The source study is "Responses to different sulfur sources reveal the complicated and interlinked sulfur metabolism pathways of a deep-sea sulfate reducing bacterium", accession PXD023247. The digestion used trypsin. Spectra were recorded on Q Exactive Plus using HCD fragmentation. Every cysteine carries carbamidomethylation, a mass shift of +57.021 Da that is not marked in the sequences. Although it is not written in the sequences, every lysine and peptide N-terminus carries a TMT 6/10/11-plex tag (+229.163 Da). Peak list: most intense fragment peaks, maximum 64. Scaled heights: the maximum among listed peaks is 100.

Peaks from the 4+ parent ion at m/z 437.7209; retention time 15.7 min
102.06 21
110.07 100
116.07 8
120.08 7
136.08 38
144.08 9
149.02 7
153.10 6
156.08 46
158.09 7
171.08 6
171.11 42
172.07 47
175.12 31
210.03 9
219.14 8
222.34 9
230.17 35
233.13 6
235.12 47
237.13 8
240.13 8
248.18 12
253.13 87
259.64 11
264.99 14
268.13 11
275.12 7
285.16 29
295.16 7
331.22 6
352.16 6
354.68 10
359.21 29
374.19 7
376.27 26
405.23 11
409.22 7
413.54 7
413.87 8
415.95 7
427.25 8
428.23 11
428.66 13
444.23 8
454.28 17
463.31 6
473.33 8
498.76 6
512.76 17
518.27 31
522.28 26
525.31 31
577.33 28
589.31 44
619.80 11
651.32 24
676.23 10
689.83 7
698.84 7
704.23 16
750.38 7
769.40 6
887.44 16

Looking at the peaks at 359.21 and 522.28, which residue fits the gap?
The match is tyrosine (Y): gap 163.07, residue mass 163.06.

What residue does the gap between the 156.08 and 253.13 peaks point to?
Spacing 97.05 -> proline (P), residue mass 97.05.

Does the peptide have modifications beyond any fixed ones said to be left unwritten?
The answer is no.

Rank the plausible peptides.
EYEVHHVDTGVPH
Match confidence: confident, 99%

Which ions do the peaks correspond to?
  102.06 imm. E
  110.07 imm. H
  136.08 imm. Y
  156.08 y1
  230.17 whole tag
  235.12 y2-H2O
  253.13 y2
  331.22 a1
  352.16 int(HVD)
  359.21 b1
  374.19 int(VHH)
  409.22 y4
  413.54 b8+++
  413.87 b8+++ M+1
  444.23 b5++
  512.76 b6++
  522.28 b2
  619.80 b8++
  651.32 b3
  689.83 b10-H2O++
  698.84 b10++
  750.38 b4
  887.44 b5

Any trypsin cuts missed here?
No missed cleavages.

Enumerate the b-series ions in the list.
b1, b2, b3, b4, b5, b6, b8 and b10.